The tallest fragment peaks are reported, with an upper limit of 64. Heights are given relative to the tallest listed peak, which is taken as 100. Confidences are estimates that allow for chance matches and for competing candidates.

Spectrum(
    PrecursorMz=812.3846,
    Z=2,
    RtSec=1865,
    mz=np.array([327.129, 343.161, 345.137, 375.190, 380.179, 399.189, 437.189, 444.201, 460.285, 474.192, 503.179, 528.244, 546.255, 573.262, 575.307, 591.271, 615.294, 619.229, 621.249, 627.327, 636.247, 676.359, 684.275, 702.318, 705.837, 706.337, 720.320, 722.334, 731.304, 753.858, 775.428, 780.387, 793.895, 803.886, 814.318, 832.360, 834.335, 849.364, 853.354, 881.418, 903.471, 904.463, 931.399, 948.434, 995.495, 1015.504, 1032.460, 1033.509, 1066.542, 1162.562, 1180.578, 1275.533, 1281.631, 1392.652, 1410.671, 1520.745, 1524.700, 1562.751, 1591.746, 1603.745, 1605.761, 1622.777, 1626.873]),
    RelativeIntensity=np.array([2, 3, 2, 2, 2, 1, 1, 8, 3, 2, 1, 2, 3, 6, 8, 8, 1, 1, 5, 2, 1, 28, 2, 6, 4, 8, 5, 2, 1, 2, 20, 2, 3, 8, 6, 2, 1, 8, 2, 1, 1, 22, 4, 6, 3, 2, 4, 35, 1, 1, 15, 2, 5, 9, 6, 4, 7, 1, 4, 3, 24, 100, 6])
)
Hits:
1) VNETFEEVTDTIAR - 0.99
Modifications: none
Molecular formula: C69H110N18O27
Theoretical neutral mass: 1622.7788 Da
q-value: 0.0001
Protein's organism: Periconia digitata
Measured neutral mass: 1622.755 Da
Specificity: one end was not made by the enzyme
Identified fragments: 327.13 -> internal NET-H2O | 343.16 -> b3 | 345.14 -> internal NET | 444.20 -> b4 | 460.29 -> y4 | 573.26 -> b5-H2O | 575.31 -> y5 | 591.27 -> b5 | 676.36 -> y6 | 702.32 -> b6-H2O | 705.84 -> y12(2+) | 720.32 -> b6 | 753.86 -> y13-H2O(2+) | 775.43 -> y7 | 803.89 -> prec-NH3(2+) | 849.36 -> b7 | 904.46 -> y8 | 931.40 -> b8-NH3 | 948.43 -> b8 | 1015.50 -> y9-H2O | 1032.46 -> b9-NH3 | 1033.51 -> y9 | 1162.56 -> y10-H2O | 1180.58 -> y10 | 1281.63 -> y11 | 1392.65 -> y12-H2O | 1410.67 -> y12 | 1524.70 -> y13

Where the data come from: The sample was obtained from Periconia digitata. Recorded for this sample: strain: Y3 (CNCM I-4278); material: mycelium. For digestion, trypsin was used. MS used: timsTOF Pro.